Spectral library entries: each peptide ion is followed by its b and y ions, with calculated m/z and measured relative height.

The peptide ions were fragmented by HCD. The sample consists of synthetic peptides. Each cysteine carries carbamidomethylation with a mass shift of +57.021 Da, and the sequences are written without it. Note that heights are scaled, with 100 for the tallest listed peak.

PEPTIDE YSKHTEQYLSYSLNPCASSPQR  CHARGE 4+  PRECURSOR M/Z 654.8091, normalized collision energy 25
- 251.103: 2 (b2)
- 400.230: 8 (y3)
- 451.711: 100 (y8^2+)
- 487.262: 8 (y4)
- 508.733: 3 (y9^2+)
- 572.274: 2 (b14^3+)
- 574.294: 21 (y5)
- 575.780: 6 (b9^2+)
- 604.625: 3 (b15^3+)
- 619.296: 6 (b10^2+)
- 645.331: 25 (y6)
- 700.828: 7 (b11^2+)
- 744.344: 22 (b12^2+)
- 790.380: 3 (y14^2+)
- 800.886: 12 (b13^2+)
- 805.362: 11 (y7)
- 857.907: 44 (b14^2+)
- 902.415: 28 (y8)
- 1237.585: 2 (b10)

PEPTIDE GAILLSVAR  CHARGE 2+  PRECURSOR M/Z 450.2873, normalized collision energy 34
- 129.066: 5 (b2)
- 175.119: 15 (y1)
- 242.150: 47 (b3)
- 246.156: 5 (y2)
- 273.174: 1 (y5^2+)
- 345.224: 7 (y3)
- 355.234: 9 (b4)
- 432.257: 62 (y4)
- 468.318: 1 (b5)
- 545.341: 100 (y5)
- 658.425: 85 (y6)
- 771.509: 9 (y7)

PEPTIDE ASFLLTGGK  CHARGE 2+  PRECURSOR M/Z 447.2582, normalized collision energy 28
- 147.113: 6 (y1)
- 159.076: 23 (b2)
- 204.134: 5 (y2)
- 261.156: 32 (y3)
- 294.689: 1 (y6^2+)
- 306.145: 11 (b3)
- 362.203: 47 (y4)
- 368.224: 10 (y7^2+)
- 411.740: 1 (y8^2+)
- 419.229: 5 (b4)
- 475.287: 100 (y5)
- 532.313: 1 (b5)
- 588.372: 83 (y6)
- 633.361: 1 (b6)
- 735.440: 70 (y7)
- 822.472: 23 (y8)

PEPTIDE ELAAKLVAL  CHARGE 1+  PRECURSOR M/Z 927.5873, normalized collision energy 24
- 385.208: 12 (b4)
- 513.303: 18 (b5)
- 626.387: 54 (b6)
- 725.456: 100 (b7)
- 796.493: 77 (b8)